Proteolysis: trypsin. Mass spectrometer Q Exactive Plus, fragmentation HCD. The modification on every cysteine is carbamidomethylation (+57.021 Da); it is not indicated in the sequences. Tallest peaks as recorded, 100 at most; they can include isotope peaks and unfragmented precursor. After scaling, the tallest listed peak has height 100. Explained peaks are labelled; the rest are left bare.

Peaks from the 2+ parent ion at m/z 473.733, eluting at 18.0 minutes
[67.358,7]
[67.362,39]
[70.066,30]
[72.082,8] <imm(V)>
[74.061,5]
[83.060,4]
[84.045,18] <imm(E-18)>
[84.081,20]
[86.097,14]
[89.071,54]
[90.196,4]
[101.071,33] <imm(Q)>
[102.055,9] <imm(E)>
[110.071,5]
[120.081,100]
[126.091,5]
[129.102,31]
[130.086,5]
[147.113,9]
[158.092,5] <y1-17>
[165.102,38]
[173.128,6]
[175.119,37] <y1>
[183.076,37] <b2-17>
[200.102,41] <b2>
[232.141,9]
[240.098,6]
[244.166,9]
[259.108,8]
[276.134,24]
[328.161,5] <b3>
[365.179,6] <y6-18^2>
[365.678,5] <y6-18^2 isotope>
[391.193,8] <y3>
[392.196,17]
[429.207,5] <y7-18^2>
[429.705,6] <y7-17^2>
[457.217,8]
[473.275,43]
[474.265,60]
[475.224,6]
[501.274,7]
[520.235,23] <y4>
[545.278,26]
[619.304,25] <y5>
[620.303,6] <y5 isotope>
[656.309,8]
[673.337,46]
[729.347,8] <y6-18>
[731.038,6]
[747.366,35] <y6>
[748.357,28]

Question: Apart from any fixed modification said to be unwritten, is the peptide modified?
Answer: No, there is none to report.

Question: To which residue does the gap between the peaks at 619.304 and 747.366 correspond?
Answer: The observed gap, 128.062, agrees with the residue mass of glutamine (Q), 128.059.

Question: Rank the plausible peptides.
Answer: AQQVESER, probability 99%

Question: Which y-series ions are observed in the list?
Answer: y1, y3, y4, y5 and y6.

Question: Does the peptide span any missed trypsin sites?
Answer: None were missed.

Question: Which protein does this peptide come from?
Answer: Protein CIP2A (CIP2A, Q8TCG1), residues 695 to 702.

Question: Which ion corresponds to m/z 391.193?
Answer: The peak at m/z 391.193 is the ion y3, which here means the last 3 residues (SER), charge 1+.